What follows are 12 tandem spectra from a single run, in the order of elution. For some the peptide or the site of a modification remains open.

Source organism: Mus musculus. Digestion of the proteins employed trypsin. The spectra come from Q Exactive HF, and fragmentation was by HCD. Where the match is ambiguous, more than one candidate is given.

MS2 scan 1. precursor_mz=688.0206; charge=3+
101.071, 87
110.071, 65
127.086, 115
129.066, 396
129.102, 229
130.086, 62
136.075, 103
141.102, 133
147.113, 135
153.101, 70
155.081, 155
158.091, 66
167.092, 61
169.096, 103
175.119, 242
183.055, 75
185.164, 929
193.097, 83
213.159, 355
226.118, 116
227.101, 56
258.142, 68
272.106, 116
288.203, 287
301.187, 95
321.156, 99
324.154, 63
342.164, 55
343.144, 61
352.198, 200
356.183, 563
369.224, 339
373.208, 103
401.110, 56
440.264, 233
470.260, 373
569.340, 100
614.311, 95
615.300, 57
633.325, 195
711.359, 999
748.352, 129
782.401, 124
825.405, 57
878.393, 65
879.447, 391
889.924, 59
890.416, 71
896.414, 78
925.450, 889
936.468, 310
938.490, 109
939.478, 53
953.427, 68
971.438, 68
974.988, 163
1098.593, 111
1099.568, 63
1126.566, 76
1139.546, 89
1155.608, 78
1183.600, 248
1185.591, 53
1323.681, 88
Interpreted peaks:
m/z 175.119: y1 +R
m/z 369.224: y3 +PP
m/z 440.264: y4 +A
m/z 782.401: y7 +GPM(+57.02)
m/z 879.447: y8 +P
m/z 936.468: y9 +G
m/z 825.405: y16²⁺
m/z 889.924: y17²⁺ +E
m/z 925.450: y18²⁺ +A
m/z 974.988: y19²⁺ +V
m/z 213.159: b2 +IV
m/z 569.340: b5 +AER
m/z 938.490: b9
m/z 1126.566: b11 +ST
m/z 1183.600: b12 +G
m/z 158.091: y1-NH3
m/z 352.198: y3-NH3
m/z 185.164: a2
m/z 1098.593: a11
m/z 1155.608: a12
m/z 127.086: internal-PG-CO
m/z 141.102: internal-AP-CO
m/z 155.081: internal-PG
m/z 169.096: internal-AP
m/z 343.144: internal-GPM(+57.02)
ID: IVAERPGTNSTGPGPM(+57.02)APPR
Confidence: likely
Not ruled out: -
Measured neutral mass: 2061.040 Da

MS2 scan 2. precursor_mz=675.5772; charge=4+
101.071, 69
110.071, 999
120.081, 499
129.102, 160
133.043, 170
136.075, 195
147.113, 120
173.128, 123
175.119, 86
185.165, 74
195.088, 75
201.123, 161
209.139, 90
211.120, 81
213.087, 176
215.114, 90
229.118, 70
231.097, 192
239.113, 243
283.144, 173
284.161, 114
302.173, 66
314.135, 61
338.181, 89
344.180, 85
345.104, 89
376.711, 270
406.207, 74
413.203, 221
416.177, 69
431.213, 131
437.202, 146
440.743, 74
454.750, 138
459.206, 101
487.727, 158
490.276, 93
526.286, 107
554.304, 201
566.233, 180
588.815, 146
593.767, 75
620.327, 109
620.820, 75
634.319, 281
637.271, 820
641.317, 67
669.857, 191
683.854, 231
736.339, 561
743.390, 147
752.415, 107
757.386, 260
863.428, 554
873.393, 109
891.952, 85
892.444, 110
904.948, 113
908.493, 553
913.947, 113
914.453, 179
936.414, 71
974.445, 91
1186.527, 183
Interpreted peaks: nothing assigned
ID: no peptide assigned
Measured neutral mass: 2698.280 Da

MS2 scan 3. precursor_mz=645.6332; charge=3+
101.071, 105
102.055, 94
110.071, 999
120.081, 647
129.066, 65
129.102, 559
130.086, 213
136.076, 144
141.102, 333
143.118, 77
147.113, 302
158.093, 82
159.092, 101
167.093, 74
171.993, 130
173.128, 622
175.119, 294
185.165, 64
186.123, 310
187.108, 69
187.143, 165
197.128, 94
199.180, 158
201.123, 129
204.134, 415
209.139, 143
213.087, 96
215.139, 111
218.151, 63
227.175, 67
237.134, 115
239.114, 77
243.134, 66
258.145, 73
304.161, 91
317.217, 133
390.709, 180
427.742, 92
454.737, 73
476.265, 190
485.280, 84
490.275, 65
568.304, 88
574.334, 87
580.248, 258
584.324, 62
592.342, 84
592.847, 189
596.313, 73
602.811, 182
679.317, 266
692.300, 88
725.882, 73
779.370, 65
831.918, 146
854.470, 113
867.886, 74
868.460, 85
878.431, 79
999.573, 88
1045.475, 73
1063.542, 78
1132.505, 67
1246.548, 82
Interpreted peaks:
m/z 175.119: y1 +R
m/z 304.161: y2 +E
m/z 1045.475: y8
m/z 1132.505: y9 +S
m/z 1246.548: y10 +N
m/z 692.300: y11²⁺ +H
m/z 867.886: y14²⁺ +GFF
m/z 201.123: b2 +SL
m/z 258.145: b3 +G
m/z 158.093: y1-NH3
m/z 173.128: a2
m/z 102.055: Imm-E
m/z 110.071: Imm-H
m/z 120.081: Imm-F
ID: SLGFFHNSPKEEEEER
Confidence: probable
Not ruled out: -
Monoisotopic mass: 1933.8806 Da | Cleavages seen: 8 of 15 | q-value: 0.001 | Protein: NACHT, LRR and PYD domains-containing protein 3 (Nlrp3, Q8R4B8) | Residues: 678-693 | Measured neutral mass: 1933.878 Da

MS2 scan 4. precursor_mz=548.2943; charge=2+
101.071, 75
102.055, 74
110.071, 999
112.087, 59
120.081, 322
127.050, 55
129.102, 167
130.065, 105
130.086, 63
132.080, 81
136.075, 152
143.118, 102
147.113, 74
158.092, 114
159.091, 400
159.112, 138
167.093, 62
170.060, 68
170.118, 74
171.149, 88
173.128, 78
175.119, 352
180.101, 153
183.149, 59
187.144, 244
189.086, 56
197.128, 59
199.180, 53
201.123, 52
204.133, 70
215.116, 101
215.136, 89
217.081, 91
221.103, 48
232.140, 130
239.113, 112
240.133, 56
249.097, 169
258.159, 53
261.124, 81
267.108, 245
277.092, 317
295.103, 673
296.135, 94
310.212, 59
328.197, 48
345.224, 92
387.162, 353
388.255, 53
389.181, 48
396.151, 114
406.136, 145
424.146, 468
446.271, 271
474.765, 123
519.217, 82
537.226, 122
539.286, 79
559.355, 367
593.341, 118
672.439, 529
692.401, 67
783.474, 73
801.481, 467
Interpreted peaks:
m/z 175.119: y1 +R
m/z 232.140: y2 +G
m/z 345.224: y3 +I
m/z 446.271: y4 +T
m/z 559.355: y5 +L
m/z 672.439: y6 +L
m/z 801.481: y7 +E
m/z 295.103: b2 +(+27.99)-EH
m/z 424.146: b3 +E
m/z 537.226: b4 +L
m/z 158.092: y1-NH3
m/z 215.116: y2-NH3
m/z 328.197: y3-NH3
m/z 783.474: y7-H2O
m/z 277.092: b2-H2O
m/z 406.136: b3-H2O
m/z 519.217: b4-H2O
m/z 267.108: a2
m/z 396.151: a3
m/z 539.286: precursor-H2O²⁺
m/z 102.055: Imm-E
m/z 110.071: Imm-H
m/z 112.087: Imm-R-NH3
ID: (+27.99)-EHELLTIGR
Confidence: probable
Not ruled out: -
Monoisotopic mass: 1094.5720 Da | Cleavages seen: 7 of 8 | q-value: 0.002 | Protein: NACHT, LRR and PYD domains-containing protein 3 (Nlrp3, Q8R4B8) | Residues: 180-188 | Measured neutral mass: 1094.574 Da

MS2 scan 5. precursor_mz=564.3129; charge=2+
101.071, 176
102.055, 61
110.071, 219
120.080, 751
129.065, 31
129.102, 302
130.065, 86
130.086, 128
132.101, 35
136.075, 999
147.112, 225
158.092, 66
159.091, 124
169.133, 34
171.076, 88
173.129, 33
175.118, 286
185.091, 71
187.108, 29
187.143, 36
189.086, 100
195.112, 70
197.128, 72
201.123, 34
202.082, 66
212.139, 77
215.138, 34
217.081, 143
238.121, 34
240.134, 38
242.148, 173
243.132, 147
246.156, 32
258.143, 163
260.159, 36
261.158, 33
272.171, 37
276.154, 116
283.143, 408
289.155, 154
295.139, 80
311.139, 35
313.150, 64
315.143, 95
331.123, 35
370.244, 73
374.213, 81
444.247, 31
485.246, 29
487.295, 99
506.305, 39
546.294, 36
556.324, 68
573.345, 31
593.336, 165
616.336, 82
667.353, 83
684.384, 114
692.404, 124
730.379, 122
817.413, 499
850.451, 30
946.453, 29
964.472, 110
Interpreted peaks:
m/z 132.101: y1 +L
m/z 260.159: y2 +Q
m/z 444.247: y4 +PS
m/z 370.244: b3 +KLQ
m/z 556.324: b4 +W
m/z 684.384: b5 +Q
m/z 242.148: y2-H2O
m/z 243.132: y2-NH3
m/z 667.353: b5-NH3
m/z 850.451: b7-H2O
m/z 101.071: Imm-Q
m/z 159.091: Imm-W
ID: KLQWQPSQL
Confidence: likely
Not ruled out: -
Measured neutral mass: 1126.611 Da

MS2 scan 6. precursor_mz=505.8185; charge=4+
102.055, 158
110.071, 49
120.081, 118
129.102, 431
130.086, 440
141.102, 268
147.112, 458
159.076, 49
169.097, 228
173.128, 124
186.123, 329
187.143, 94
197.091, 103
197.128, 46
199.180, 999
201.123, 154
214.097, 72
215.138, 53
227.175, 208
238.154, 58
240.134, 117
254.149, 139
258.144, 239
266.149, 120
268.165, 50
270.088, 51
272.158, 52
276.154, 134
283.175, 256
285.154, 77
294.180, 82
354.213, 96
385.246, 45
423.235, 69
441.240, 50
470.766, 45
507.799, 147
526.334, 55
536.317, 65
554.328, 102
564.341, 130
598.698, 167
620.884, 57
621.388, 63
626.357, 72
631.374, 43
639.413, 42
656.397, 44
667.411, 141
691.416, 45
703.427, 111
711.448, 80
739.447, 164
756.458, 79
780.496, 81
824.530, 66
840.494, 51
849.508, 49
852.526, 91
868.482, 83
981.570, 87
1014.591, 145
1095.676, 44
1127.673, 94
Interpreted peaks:
m/z 147.112: y1 +K
m/z 276.154: y2 +E
m/z 656.397: y6
m/z 1014.591: y9 +TTR
m/z 507.799: y9²⁺
m/z 1127.673: y10 +I
m/z 564.341: y10²⁺
m/z 620.884: y11²⁺ +L
m/z 756.458: y14²⁺ +ASL
m/z 598.698: y16³⁺ +PK(+57.02)
m/z 227.175: b2 +LL
m/z 667.411: b6
m/z 780.496: b7 +L
m/z 129.102: y1-H2O
m/z 130.086: y1-NH3
m/z 258.144: y2-H2O
m/z 199.180: a2
m/z 639.413: a6
m/z 159.076: internal-AS
m/z 173.128: internal-SL-CO
m/z 187.143: internal-IT-CO
m/z 197.128: internal-PV
m/z 201.123: internal-SL
m/z 215.138: internal-IT
m/z 254.149: internal-ASL-H2O
m/z 268.165: internal-PVA
m/z 272.158: internal-ASL
m/z 283.175: internal-PK(+57.02)
m/z 354.213: internal-PK(+57.02)A
m/z 385.246: internal-ASLL
m/z 554.328: internal-PK(+57.02)ASL
m/z 102.055: Imm-E
m/z 621.388: y11²⁺ isotope
ID: LLPK(+57.02)ASLLITTRPVALEK
Confidence: likely
Not ruled out: -
Measured neutral mass: 2019.245 Da

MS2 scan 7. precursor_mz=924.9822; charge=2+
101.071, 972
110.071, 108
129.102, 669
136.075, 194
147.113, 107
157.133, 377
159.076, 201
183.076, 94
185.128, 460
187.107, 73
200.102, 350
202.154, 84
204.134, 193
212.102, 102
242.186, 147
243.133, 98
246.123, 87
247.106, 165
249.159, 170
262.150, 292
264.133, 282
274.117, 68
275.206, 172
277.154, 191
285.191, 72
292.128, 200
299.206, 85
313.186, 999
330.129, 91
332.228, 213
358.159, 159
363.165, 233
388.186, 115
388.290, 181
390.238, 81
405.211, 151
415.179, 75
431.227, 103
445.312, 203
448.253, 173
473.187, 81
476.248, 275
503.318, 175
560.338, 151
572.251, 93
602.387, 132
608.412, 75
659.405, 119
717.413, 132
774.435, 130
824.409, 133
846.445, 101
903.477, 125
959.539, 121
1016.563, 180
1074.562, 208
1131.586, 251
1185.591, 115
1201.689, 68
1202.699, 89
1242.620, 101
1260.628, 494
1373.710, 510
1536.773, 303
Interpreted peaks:
m/z 147.113: y1 +K
m/z 332.228: y2 +K(+57.02)
m/z 445.312: y3 +L
m/z 560.338: y4 +D
m/z 659.405: y5 +V
m/z 774.435: y6 +D
m/z 903.477: y7 +E
m/z 1016.563: y8 +L
m/z 1131.586: y9 +D
m/z 1260.628: y10 +E
m/z 1373.710: y11 +L
m/z 1536.773: y12 +Y
m/z 185.128: b2 +LA
m/z 313.186: b3 +Q
m/z 476.248: b4 +Y
m/z 129.102: y1-H2O
m/z 1242.620: y10-H2O
m/z 824.409: y13-NH3²⁺
m/z 157.133: a2
m/z 285.191: a3
m/z 448.253: a4
m/z 200.102: internal-AQ
m/z 243.133: internal-LE
m/z 249.159: internal-YL-CO
m/z 264.133: internal-QY-CO
m/z 277.154: internal-YL
m/z 292.128: internal-QY
m/z 299.206: internal-LK(+57.02)
m/z 330.129: internal-DVD
m/z 358.159: internal-LED
m/z 363.165: internal-AQY
m/z 405.211: internal-QYL
m/z 473.187: internal-DLED
m/z 101.071: Imm-Q
m/z 136.075: Imm-Y
ID: LAQYLEDLEDVDLK(+57.02)K
Confidence: unlikely
Not ruled out: LAQYLEDLED(+57.02)VDLKK [unlikely]; LAQYLEDLE(+57.02)DVDLKK [unlikely]; LAQYLEDLEDVD(+57.02)LKK [unlikely]
Measured neutral mass: 1847.950 Da

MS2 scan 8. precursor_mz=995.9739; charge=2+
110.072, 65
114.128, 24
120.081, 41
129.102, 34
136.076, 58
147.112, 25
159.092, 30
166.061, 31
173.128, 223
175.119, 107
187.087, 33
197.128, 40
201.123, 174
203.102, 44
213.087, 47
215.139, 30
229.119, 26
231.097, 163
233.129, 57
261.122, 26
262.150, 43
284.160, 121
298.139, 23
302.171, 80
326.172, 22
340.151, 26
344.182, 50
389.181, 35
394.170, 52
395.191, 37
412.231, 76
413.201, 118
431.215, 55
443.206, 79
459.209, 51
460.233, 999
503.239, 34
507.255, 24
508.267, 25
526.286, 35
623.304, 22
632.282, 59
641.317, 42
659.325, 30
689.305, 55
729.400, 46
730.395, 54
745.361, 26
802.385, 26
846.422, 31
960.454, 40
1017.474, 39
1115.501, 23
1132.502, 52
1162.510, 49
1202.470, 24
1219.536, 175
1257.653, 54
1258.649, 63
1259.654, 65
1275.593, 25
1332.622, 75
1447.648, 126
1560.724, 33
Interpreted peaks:
m/z 175.119: y1 +R
m/z 460.233: y4 +PGM
m/z 632.282: y5 +D(+57.02)
m/z 689.305: y6 +G
m/z 802.385: y7 +L
m/z 1017.474: y9 +NT
m/z 1132.502: y10 +D
m/z 1219.536: y11 +S
m/z 1332.622: y12 +L
m/z 1447.648: y13 +D
m/z 1560.724: y14 +L
m/z 201.123: b2 +SL
m/z 302.171: b3 +T
m/z 431.215: b4 +E
m/z 659.325: b6 +LD
m/z 443.206: y4-NH3
m/z 284.160: b3-H2O
m/z 413.201: b4-H2O
m/z 526.286: b5-H2O
m/z 641.317: b6-H2O
m/z 173.128: a2
m/z 197.128: internal-LT-H2O
m/z 203.102: internal-TE-CO
m/z 213.087: internal-TE-H2O
m/z 215.139: internal-LT
m/z 229.119: internal-LD
m/z 231.097: internal-TE
m/z 326.172: internal-LTE-H2O
m/z 344.182: internal-LTE
m/z 459.209: internal-TELD
ID: SLTELDLSDNTLGD(+57.02)PGMR
Confidence: possible
Not ruled out: SLTELDLSD(+57.02)NTLGDPGMR [unlikely]
Measured neutral mass: 1989.933 Da

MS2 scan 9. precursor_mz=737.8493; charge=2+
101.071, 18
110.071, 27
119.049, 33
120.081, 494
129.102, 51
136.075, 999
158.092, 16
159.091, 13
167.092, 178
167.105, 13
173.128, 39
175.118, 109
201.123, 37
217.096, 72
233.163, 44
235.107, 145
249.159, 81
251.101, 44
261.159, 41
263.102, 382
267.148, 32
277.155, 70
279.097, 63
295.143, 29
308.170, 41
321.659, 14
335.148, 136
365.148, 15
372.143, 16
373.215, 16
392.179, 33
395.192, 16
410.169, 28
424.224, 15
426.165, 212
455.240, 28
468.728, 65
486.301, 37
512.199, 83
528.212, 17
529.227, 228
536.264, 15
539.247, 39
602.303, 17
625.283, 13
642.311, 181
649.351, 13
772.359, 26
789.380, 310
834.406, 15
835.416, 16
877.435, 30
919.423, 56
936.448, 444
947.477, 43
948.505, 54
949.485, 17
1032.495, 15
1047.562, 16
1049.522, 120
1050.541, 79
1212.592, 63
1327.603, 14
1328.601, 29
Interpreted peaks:
m/z 175.118: y1 +R
m/z 335.148: y2 +C(+57.02)
m/z 529.227: y3 +H(+57.02)
m/z 642.311: y4 +I
m/z 789.380: y5 +F
m/z 395.192: y5²⁺
m/z 936.448: y6 +F
m/z 468.728: y6²⁺
m/z 1049.522: y7 +L
m/z 1212.592: y8 +Y
m/z 263.102: b2 +FD
m/z 426.165: b3 +Y
m/z 539.247: b4 +L
m/z 158.092: y1-NH3
m/z 512.199: y3-NH3
m/z 625.283: y4-NH3
m/z 772.359: y5-NH3
m/z 919.423: y6-NH3
m/z 1032.495: y7-NH3
m/z 235.107: a2
m/z 233.163: internal-LF-CO
m/z 249.159: internal-YL-CO
m/z 251.101: internal-DY-CO
m/z 261.159: internal-LF
m/z 267.148: internal-FF-CO
m/z 277.155: internal-YL
m/z 279.097: internal-DY
m/z 295.143: internal-FF
m/z 308.170: internal-IH(+57.02)
m/z 392.179: internal-DYL
m/z 424.224: internal-YLF
m/z 455.240: internal-FIH(+57.02)
m/z 602.303: internal-FFIH(+57.02)
m/z 110.071: Imm-H
m/z 120.081: Imm-F
m/z 136.075: Imm-Y
ID: FDYLFFIH(+57.02)C(+57.02)R
Confidence: probable
Not ruled out: -
Monoisotopic mass: 1473.6863 Da | Cleavages seen: 8 of 9 | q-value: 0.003 | Protein: NACHT, LRR and PYD domains-containing protein 3 (Nlrp3, Q8R4B8) | Residues: 249-258 | Measured neutral mass: 1473.684 Da

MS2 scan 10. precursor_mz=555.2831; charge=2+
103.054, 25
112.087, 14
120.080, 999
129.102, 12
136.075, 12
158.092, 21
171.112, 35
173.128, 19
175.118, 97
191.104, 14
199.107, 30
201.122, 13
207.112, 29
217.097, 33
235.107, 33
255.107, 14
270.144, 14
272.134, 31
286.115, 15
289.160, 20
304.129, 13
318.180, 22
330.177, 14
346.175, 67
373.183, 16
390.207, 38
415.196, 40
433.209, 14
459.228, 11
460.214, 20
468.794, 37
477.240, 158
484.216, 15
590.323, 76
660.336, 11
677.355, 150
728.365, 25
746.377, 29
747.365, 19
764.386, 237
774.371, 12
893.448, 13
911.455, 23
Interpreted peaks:
m/z 175.118: y1 +R
m/z 289.160: y2 +N
m/z 390.207: y3 +T
m/z 477.240: y4 +S
m/z 590.323: y5 +L
m/z 677.355: y6 +S
m/z 764.386: y7 +S
m/z 911.455: y8 +F
m/z 199.107: b2 +(+27.99)-GL
m/z 346.175: b3 +F
m/z 433.209: b4 +S
m/z 158.092: y1-NH3
m/z 272.134: y2-NH3
m/z 373.183: y3-NH3
m/z 459.228: y4-H2O
m/z 460.214: y4-NH3
m/z 330.177: y6-H2O²⁺
m/z 746.377: y7-H2O
m/z 747.365: y7-NH3
m/z 893.448: y8-H2O
m/z 415.196: b4-H2O
m/z 171.112: a2
m/z 318.180: a3
m/z 173.128: internal-SL-CO
m/z 201.122: internal-SL
m/z 207.112: internal-FS-CO
m/z 217.097: internal-FS-H2O
m/z 235.107: internal-FS
m/z 112.087: Imm-R-NH3
m/z 120.080: Imm-F
ID: (+27.99)-GLFSSLSTNR
Confidence: probable
Not ruled out: -
Monoisotopic mass: 1108.5513 Da | Cleavages seen: 8 of 9 | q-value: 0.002 | Protein: NACHT, LRR and PYD domains-containing protein 3 (Nlrp3, Q8R4B8) | Residues: 729-738 | Measured neutral mass: 1108.552 Da

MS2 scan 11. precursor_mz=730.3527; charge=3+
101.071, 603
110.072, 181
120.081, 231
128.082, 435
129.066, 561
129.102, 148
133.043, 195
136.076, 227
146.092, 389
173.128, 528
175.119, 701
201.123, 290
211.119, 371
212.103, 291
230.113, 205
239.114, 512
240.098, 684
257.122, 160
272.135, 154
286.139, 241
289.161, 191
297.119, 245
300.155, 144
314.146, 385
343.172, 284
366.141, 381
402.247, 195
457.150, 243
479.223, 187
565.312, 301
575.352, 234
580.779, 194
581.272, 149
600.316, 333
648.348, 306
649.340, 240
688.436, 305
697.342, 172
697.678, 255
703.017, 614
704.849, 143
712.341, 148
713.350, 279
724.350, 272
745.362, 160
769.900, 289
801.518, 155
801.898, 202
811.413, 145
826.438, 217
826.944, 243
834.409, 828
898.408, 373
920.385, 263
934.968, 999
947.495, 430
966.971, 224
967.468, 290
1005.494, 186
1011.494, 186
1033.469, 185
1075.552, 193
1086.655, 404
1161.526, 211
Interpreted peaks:
m/z 175.119: y1 +R
m/z 289.161: y2 +N
m/z 402.247: y3 +L
m/z 565.312: y4 +Y
m/z 712.341: y5 +M(+15.99)
m/z 920.385: y7 +GE(+21.98)
m/z 1033.469: y8 +L
m/z 1161.526: y9 +Q
m/z 581.272: y9²⁺
m/z 745.362: y12²⁺ +QSL
m/z 801.898: y13²⁺ +L
m/z 966.971: y16²⁺ +GC(+57.02)L
m/z 257.122: b2 +QQ
m/z 314.146: b3 +G
m/z 272.135: y2-NH3
m/z 648.348: y5-CH4SO
m/z 769.900: y13-CH4SO²⁺
m/z 934.968: y16-CH4SO²⁺
m/z 239.114: b2-H2O
m/z 240.098: b2-NH3
m/z 297.119: b3-NH3
m/z 457.150: b4-NH3
m/z 898.408: b8-NH3
m/z 1011.494: b9-NH3
m/z 101.071: a1
m/z 724.350: precursor-H2O³⁺
m/z 133.043: Imm-C(cam)
m/z 136.076: Imm-Y
m/z 967.468: y16²⁺ isotope
ID: QQGC(+57.02)LLQSLQLGEM(+15.99)YLNR plus a sodium ion in place of a proton (+21.982 Da), site not determined
Confidence: probable
Not ruled out: -
Protein: NACHT, LRR and PYD domains-containing protein 3 (Nlrp3, Q8R4B8) | Residues: 992-1009 | Measured neutral mass: 2188.036 Da

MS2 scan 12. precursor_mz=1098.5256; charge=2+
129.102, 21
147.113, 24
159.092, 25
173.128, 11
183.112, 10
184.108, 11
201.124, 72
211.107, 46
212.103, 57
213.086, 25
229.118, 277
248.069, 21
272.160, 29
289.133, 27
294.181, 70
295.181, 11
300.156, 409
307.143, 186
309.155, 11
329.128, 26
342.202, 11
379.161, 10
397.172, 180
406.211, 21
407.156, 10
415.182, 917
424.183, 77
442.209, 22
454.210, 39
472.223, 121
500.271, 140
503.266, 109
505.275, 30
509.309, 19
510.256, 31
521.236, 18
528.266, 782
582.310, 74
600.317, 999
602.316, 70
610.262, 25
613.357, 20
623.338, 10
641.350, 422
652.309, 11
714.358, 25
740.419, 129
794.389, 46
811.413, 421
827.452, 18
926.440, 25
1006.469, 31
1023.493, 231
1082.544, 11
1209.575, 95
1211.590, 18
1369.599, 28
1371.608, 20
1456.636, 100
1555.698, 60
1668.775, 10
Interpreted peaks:
m/z 147.113: y1 +K
m/z 307.143: y2 +C(+57.02)
m/z 406.211: y3 +V
m/z 503.266: y4 +P
m/z 600.317: y5 +P
m/z 714.358: y6 +N
m/z 811.413: y7 +P
m/z 926.440: y8 +D
m/z 1023.493: y9 +P
m/z 1209.575: y10 +W
m/z 1369.599: y11 +C(+57.02)
m/z 1456.636: y12 +S
m/z 1555.698: y13 +V
m/z 1668.775: y14 +I
m/z 229.118: b2 +(+27.99)-SL
m/z 300.156: b3 +A
m/z 415.182: b4 +D
m/z 528.266: b5 +L
m/z 641.350: b6 +I
m/z 740.419: b7 +V
m/z 827.452: b8 +S
m/z 129.102: y1-H2O
m/z 289.133: y2-H2O
m/z 794.389: y7-NH3
m/z 1006.469: y9-NH3
m/z 211.107: b2-H2O
m/z 397.172: b4-H2O
m/z 510.256: b5-H2O
m/z 623.338: b6-H2O
m/z 201.124: a2
m/z 272.160: a3
m/z 500.271: a5
m/z 613.357: a6
m/z 184.108: internal-PN-CO
m/z 212.103: internal-PN
m/z 213.086: internal-PD
m/z 248.069: internal-SC(+57.02)
m/z 294.181: internal-PPV
m/z 309.155: internal-PNP
m/z 342.202: internal-DLI
m/z 424.183: internal-PDPN
m/z 454.210: internal-PPVC(+57.02)
m/z 505.275: internal-PNPPV
m/z 521.236: internal-PDPNP
m/z 159.092: Imm-W
ID: (+27.99)-SLADLIVSC(+57.02)WPDPNPPVC(+57.02)K
Confidence: probable
Not ruled out: -
Monoisotopic mass: 2195.0391 Da | Cleavages seen: 17 of 18 | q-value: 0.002 | Protein: NACHT, LRR and PYD domains-containing protein 3 (Nlrp3, Q8R4B8) | Residues: 267-285 | Measured neutral mass: 2195.037 Da